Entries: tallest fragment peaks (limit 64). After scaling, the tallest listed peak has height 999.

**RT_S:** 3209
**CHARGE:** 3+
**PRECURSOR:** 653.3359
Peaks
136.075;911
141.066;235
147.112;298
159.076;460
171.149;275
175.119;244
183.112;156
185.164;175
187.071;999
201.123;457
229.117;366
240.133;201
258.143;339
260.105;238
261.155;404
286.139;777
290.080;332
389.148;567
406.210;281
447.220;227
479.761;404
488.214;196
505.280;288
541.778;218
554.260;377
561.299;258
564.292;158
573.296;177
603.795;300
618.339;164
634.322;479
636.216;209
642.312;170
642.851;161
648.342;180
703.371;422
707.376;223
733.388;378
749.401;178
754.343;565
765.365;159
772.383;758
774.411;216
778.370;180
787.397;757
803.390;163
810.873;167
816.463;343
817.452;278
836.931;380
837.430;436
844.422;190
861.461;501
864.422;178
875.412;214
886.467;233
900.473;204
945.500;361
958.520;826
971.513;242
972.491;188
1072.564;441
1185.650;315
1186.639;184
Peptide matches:
- GEVVC[Carbamidomethyl]EVITAKPLDADNK (confidence 0.99)
PTMs: carbamidomethylation on C5
Chemical formula: C83H140N22O30S
Theoretical neutral mass: 1956.9826 Da
Mass error: +1.6 ppm
Intensity explained: 42%
Protein match: Oligomycin sensitivity conferral protein (100117146, A0A7M6UP33)
Taxon: Nasonia vitripennis
Residues whose order the peaks leave open: P12-D14, A15-D16
Peaks accounted for: 147.112 -> y1 +K, 261.155 -> y2 +N, 447.220 -> y4 +AD, 772.383 -> y7 +PLD, 900.473 -> y8 +K, 971.513 -> y9 +A, 1072.564 -> y10 +T, 1185.650 -> y11 +I, 642.851 -> y12++ +V, 707.376 -> y13++ +E, 787.397 -> y14++ +C[Carbamidomethyl], 836.931 -> y15++ +V, 886.467 -> y16++ +V, 634.322 -> y17+++ +E, 187.071 -> b2 +GE, 286.139 -> b3 +V, 159.076 -> a2, 258.143 -> a3, 389.148 -> VC[Carbamidomethyl]E internal, 488.214 -> EVVC[Carbamidomethyl] internal, 837.430 -> y15++ 13C

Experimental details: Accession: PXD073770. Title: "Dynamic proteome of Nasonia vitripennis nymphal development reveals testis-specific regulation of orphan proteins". Organism of origin: Nasonia vitripennis. Digestion was done with trypsin. The peptides were measured on Q Exactive HF.